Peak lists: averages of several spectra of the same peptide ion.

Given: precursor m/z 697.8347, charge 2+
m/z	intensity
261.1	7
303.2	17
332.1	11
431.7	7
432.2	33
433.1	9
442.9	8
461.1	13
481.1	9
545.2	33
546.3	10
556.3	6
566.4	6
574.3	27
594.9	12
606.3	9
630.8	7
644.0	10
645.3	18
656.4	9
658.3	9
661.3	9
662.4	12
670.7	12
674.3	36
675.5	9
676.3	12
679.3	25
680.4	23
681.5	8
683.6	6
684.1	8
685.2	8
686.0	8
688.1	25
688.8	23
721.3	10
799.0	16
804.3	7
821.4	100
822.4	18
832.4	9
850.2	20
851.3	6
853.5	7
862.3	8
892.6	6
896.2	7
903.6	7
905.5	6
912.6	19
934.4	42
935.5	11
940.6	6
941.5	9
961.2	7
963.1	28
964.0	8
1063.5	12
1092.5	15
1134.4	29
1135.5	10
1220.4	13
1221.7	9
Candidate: MEAEIFELEQR
Match confidence: almost certain
Explained intensity: 55%
Backbone bonds with an ion: 9 of 10
From protein: ATP synthase subunit 4, mitochondrial (atp4, O94373)
Residues: 169-179
Taxon: Schizosaccharomyces pombe
Order not shown by the fragments: M1-E2
Peaks accounted for:
- 261.1: b2
- 303.2: y2
- 332.1: b3
- 432.2: y3
- 461.1: b4
- 545.2: y4
- 546.3: y4 isotope
- 556.3: b5-H2O
- 574.3: b5
- 674.3: y5
- 688.8: p-H2O^2
- 721.3: b6
- 804.3: y6-NH3
- 821.4: y6
- 822.4: y6 isotope
- 832.4: b7-H2O
- 850.2: b7
- 851.3: b7 isotope
- 934.4: y7
- 935.5: y7 isotope
- 1063.5: y8
- 1092.5: b9
- 1134.4: y9
- 1135.5: y9 isotope
- 1220.4: b10

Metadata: The sample analysed here came from Schizosaccharomyces pombe. The peptide ions were fragmented by CID. Fragment masses are of low resolution, good to about 0.5 m/z.